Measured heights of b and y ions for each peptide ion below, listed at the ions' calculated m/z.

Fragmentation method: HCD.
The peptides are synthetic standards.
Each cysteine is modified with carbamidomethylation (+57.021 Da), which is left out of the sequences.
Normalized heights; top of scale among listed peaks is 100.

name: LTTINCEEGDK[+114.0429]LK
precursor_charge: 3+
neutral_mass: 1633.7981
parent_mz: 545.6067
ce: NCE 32
MZ: [147.113,215.139,260.197,309.184,337.695,502.335,543.314,546.753,603.775,617.362,660.317,674.383,703.344,710.840,761.364,803.426,932.468,1092.499,1206.542]
h: [14,52,13,5,5,24,5,15,25,20,13,100,6,8,9,81,38,35,53]
ion: ["y1","b2","y2","y4(2+)","y5(2+)","y3","b5","y8(2+)","y9(2+)","y4","y10(2+)","y5","b6","y11(2+)","y12(2+)","y6","y7","y8","y9"]

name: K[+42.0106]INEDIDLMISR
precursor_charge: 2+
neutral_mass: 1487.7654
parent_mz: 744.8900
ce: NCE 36
MZ: [175.119,262.151,284.197,375.235,398.240,506.276,527.282,619.360,642.309,734.387,847.471,962.498,1091.540,1205.583,1318.667]
h: [12,13,19,10,8,14,3,55,2,22,34,30,20,100,16]
ion: ["y1","y2","b2","y3","b3","y4","b4","y5","b5","y6","y7","y8","y9","y10","y11"]

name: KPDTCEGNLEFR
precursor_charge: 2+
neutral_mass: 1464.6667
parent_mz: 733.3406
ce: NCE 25
MZ: [175.119,226.155,322.187,341.182,442.230,451.230,512.729,564.314,602.260,669.293,678.357,731.303,735.378,788.324,864.421,902.367,1015.451,1024.452,1125.499,1144.494,1240.526,1291.562,1337.579]
h: [11,47,55,27,7,5,2,3,5,100,3,13,25,2,13,2,4,16,43,34,57,7,50]
ion: ["y1","b2","y2","b3","b4","y3","y8(2+)","y4","b5","y11(2+)","y5","b6","y6","b7","y7","b8","b9","y8","y9","b10","y10","b11","y11"]